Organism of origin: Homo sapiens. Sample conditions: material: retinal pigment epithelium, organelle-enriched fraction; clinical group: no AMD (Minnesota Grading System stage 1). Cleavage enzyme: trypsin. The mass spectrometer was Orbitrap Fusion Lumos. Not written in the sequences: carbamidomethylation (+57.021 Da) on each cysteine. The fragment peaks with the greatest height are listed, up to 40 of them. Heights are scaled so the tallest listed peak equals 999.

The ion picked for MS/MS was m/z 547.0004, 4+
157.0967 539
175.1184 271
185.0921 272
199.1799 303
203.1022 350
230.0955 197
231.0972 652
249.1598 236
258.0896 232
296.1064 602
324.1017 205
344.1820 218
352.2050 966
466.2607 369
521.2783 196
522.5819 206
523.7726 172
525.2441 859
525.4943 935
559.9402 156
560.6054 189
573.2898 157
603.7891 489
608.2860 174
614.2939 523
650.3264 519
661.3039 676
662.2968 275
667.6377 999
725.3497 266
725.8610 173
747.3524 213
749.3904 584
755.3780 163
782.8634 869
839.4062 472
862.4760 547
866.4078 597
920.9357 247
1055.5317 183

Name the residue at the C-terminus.
R, arginine.

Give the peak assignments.
157.0967 → a2
175.1184 → y1
185.0921 → b2
230.0955 → int PC-CO
258.0896 → int PC
296.1064 → int CY-CO
324.1017 → int CY
352.2050 → y5 2+
466.2607 → y7 2+
523.7726 → y8 2+
525.2441 → y16 4+
525.4943 → y16 4+ isotope
559.9402 → y13 3+
573.2898 → y4-NH3
603.7891 → y9 2+
614.2939 → y14 3+
661.3039 → y10 2+
667.6377 → y15 3+
725.3497 → y11 2+
782.8634 → y12 2+
839.4062 → y13 2+
920.9357 → y14 2+

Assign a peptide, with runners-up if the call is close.
- SPCYIDKDCDLDIVCRR - almost certain, 99%